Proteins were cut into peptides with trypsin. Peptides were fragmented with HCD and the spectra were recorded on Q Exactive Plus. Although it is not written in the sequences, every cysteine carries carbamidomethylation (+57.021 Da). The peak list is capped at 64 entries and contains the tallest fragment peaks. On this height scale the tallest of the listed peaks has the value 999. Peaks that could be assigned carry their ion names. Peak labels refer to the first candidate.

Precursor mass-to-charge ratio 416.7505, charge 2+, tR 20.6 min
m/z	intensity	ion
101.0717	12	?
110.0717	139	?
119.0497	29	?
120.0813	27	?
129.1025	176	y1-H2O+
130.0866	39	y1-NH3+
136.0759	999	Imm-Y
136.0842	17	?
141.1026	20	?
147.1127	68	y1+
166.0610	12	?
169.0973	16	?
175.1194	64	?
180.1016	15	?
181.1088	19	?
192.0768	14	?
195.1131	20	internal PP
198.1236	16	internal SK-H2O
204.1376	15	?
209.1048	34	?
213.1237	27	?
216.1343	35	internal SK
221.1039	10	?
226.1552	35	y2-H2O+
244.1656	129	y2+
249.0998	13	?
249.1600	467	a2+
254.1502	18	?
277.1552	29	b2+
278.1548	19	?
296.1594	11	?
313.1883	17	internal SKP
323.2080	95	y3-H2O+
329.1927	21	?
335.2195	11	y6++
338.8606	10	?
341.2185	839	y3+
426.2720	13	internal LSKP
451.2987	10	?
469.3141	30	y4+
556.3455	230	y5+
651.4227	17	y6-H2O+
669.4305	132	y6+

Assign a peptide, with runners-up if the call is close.
#1 YLSKPPK: secure, 99%